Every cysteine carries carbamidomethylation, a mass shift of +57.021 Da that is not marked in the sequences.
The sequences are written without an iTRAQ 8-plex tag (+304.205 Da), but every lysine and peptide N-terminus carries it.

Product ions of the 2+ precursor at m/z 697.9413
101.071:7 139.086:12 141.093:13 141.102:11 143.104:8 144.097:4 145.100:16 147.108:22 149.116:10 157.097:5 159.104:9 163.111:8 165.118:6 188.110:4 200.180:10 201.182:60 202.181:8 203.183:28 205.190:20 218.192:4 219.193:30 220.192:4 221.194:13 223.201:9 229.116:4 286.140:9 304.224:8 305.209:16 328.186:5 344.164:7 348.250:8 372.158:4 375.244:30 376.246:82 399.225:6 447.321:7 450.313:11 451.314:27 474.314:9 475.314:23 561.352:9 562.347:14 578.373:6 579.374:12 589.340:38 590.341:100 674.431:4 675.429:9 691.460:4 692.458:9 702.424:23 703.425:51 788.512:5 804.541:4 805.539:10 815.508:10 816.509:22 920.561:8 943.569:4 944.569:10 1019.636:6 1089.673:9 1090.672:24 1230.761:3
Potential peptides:
- AVDLIQK - 99%
Chemical formula: C49[13C]14H111N15[15N]2O17
Error: -5.3 ppm
Matched intensity: 45%
Bond coverage: 6 of 6
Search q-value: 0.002
Precursor neutral mass: 1393.868 Da
Residues whose order the peaks leave open: none
Fragment assignments: 590.341 is b3, 376.246 is b1, 703.425 is b4, 451.314 is y1, 475.314 is b2, 816.509 is b5, 305.209 is tag ion, 562.347 is a3, 579.374 is y2, 805.539 is y4, 944.569 is b6, 692.458 is y3, 675.429 is y3-NH3, 348.250 is a1, 920.561 is y5, 447.321 is a2, 101.071 is Imm-Q, 1019.636 is y6, 788.512 is y4-NH3, 328.186 is int. VDL, 229.116 is int. DL

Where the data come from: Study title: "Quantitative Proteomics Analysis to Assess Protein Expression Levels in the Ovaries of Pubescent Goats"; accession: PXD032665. In terms of species, the sample is from Capra hircus. Sample conditions: strain: Anhui white goat; material: ovary; itraq mix: prepubertal and pubertal ovaries. Protease for the digest: trypsin. Recorded on Q Exactive HF.